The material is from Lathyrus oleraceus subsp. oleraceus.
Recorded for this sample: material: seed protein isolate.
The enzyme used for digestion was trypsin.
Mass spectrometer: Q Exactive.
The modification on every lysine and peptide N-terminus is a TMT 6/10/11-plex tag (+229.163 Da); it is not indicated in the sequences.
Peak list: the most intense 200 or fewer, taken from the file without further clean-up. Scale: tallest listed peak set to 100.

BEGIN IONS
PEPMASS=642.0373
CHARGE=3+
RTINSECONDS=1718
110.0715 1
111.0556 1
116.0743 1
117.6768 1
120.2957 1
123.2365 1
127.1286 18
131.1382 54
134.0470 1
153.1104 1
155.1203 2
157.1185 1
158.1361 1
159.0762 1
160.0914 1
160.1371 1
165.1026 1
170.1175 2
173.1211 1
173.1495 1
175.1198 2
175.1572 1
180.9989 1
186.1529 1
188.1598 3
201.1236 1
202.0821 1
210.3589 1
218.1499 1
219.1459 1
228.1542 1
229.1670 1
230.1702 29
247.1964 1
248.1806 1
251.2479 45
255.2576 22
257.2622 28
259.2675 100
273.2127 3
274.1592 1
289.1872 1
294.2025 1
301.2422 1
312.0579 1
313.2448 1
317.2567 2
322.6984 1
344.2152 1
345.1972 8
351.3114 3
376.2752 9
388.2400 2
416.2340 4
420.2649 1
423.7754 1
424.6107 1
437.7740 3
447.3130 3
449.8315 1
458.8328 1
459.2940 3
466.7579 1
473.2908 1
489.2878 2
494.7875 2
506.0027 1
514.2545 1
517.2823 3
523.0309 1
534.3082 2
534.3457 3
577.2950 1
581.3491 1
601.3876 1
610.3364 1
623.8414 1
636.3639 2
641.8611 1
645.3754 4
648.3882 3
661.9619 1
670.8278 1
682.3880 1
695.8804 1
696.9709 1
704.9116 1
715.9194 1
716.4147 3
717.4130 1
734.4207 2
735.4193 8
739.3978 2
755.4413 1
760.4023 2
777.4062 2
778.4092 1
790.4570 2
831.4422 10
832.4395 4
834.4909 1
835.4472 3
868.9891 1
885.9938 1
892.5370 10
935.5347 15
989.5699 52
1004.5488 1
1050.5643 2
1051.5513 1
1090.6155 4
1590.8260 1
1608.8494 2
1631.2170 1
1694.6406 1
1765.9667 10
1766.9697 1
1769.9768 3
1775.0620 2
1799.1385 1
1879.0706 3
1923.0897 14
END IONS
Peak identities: 376.2752 y1 +K, 447.3130 y2 +A, 534.3457 y3 +S, 648.3882 y4 +N, 735.4193 y5 +S, 834.4909 y6 +V, 935.5347 y7 +T, 1050.5643 y8 +D, 790.4570 y11(2+) +ATK, 345.1972 b1 +D, 416.2340 b2 +A, 517.2823 b3 +T, 437.7740 b4(2+) +K, 989.5699 b5 +D, 1090.6155 b6 +T, 695.8804 b9(2+) +VSN, 739.3978 b10(2+) +S, 388.2400 a2, 489.2878 a3, 636.3639 p-17(3+), 645.3754 int(ATKD), 230.1702 cleaved tag, 127.1286 tag reporter, 131.1382 tag reporter
Leading candidate: DATKDTVSNSAK
Estimated confidence: high, 99%
Formula: C73[13C]12H145N18[15N]3O28; Theoretical neutral mass: 1923.0882 Da; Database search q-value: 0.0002; From protein: Seed biotin-containing protein SBP65 (KIW84_057599, A0A9D4X1H4); Residues: 223-234; Observed mass: 1923.090 Da; Residues whose order the peaks leave open: none